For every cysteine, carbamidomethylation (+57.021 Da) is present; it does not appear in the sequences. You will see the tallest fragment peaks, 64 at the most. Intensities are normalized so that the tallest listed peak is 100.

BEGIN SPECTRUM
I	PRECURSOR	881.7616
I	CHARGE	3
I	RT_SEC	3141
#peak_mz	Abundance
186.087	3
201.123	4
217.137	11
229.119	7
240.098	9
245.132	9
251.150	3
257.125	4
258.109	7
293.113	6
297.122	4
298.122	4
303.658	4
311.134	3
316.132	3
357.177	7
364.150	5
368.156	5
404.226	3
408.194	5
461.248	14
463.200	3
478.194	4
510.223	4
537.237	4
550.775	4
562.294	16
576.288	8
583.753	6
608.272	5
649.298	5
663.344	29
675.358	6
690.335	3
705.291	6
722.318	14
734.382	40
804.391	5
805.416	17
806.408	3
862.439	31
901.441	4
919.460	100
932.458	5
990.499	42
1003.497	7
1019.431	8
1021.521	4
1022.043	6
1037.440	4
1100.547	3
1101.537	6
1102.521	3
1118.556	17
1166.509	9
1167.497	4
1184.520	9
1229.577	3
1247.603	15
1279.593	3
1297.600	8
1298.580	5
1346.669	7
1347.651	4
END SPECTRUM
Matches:
  LMYEANPMSFIVEQAGGAATTGTQR, probability 99%
Formula: C113H179N31O38S2; Calculated mass: 2642.2469 Da; Error: +6.1 ppm; Matched intensity: 86%; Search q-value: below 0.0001; Stretches of unproven order: L1-M2, P7-S9, T23-R25
Assigned peaks: 919.46: y10 | 990.50: y11 | 734.38: y7 | 862.44: y9 | 663.34: y6 | 805.42: y8 | 1118.56: y12 | 562.29: y5 | 1247.60: y13 | 461.25: y4 | 722.32: b6 | 217.14: a2 | 240.10: int. EQ-H2O | 1184.52: b10 | 245.13: b2 | 1166.51: b10-H2O | 576.29: int. PMSFI | 1019.43: b9-H2O | 1297.60: b11 | 229.12: int. VE | 1346.67: y14 | 258.11: int. EQ | 357.18: int. VEQ | 293.11: int. YE | 705.29: b6-NH3 | 1101.54: y12-NH3 | 675.36: int. PMSFIV | 364.15: int. YEA | 408.19: b3 | 608.27: b5 | 1037.44: b9 | 550.78: y12-H2O^2+ | 201.12: int. VE-CO | 1167.50: b10-NH3 | 478.19: int. YEAN | 537.24: b4 | 298.12: int. PMS-H2O | 257.13: int. QAG | 1100.55: y12-H2O | 463.20: int. PMSF | 404.23: y3 | 316.13: int. PMS | 186.09: int. AN | 1279.59: b11-H2O

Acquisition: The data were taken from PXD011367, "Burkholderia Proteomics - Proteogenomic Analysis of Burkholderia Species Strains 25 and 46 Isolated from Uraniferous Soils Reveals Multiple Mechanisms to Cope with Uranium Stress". Sample from Burkholderia sp. H5.7(2011). Experimental condition: strain: SRS-46; genome: SAMN08567954; material: cells; treatment: untreated (no uranium); dose: 0 µM uranium; time: 1 day; medium: 4 M medium with 0.04% yeast extract. The protease here was trypsin. Acquisition instrument: Q Exactive.